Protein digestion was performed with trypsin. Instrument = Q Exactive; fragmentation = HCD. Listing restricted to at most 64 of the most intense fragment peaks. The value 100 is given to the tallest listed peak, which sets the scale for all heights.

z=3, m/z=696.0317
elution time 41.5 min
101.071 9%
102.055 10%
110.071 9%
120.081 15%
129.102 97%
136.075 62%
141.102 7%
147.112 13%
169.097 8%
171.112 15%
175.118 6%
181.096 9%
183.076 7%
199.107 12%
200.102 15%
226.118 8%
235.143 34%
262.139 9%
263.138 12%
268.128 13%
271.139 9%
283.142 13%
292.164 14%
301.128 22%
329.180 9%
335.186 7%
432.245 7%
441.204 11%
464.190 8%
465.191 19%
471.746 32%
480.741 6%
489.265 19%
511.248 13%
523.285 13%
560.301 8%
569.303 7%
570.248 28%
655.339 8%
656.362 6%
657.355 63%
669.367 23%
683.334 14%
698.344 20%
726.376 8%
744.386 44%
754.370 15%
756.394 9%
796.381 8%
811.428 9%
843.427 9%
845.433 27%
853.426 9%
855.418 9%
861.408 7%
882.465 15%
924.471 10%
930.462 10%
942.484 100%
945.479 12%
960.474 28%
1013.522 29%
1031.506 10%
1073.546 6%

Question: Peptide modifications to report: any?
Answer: None to report.

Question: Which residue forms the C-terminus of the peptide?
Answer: K, that is, lysine.

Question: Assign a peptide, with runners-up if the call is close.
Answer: VYKPGTGQEIAPTSPAGGLDK
Estimated probability: 0.99
Also possible: none

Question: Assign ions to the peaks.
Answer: 942.484 [y10] | 129.102 [y1-H2O] | 657.355 [y7] | 136.075 [Y immonium] | 744.386 [y8] | 235.143 [a2] | 471.746 [y10(2+)] | 1013.522 [y11] | 960.474 [b9] | 570.248 [int(PGTGQE)] | 845.433 [y9] | 489.265 [y5] | 171.112 [int(GL)] | 292.164 [int(YK)] | 511.248 [int(PTSPAG)] | 147.112 [y1] | 263.138 [b2] | 199.107 [int(PT)] | 924.471 [y10-H2O] | 102.055 [E immonium] | 181.096 [int(PT-H2O)] | 329.180 [y7(2+)] | 262.139 [y2] | 101.071 [Q immonium] | 169.097 [int(AP)] | 560.301 [y6] | 726.376 [y8-H2O] | 226.118 [int(PAG)] | 432.245 [y4] | 141.102 [int(AP-CO)] | 480.741 [b9(2+)]

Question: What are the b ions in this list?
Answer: b2 and b9.

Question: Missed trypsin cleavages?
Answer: None.